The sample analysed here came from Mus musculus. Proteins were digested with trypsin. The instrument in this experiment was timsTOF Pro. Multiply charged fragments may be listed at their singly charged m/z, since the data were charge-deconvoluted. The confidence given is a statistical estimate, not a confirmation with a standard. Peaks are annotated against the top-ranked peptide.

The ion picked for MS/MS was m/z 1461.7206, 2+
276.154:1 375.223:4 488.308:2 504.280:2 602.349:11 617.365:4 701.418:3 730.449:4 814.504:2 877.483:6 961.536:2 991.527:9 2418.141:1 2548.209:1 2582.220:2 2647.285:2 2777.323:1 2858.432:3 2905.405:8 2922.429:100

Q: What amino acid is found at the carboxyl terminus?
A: That is lysine (K).

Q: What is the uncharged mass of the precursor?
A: It comes to 2921.427 Da, via (m/z − 1.00728) × 2.

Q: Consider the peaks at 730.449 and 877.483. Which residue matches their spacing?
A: Between the peaks lies a gap of 147.034, matching methionine (M) with oxidation, for which the residue mass is 147.035.

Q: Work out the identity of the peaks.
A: y2+ 276.154; y3+ 375.223; y4+ 488.308; y5+ 602.349; y6+ 701.418; y7+ 814.504; y8+ 961.536; y22+ 2582.220; b4+ 504.280; b5+ 617.365; b6+ 730.449; b7+ 877.483; b8+ 991.527; b22+ 2548.209; b23+ 2647.285; p+ 2922.429

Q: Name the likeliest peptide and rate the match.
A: LVQYLLM[Oxidation]NPTNDGGQWDM[Oxidation]LVNIVEK
How sure: 99%

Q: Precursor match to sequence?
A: From the calculated m/z, 1461.7224, an error of -1.3 ppm follows.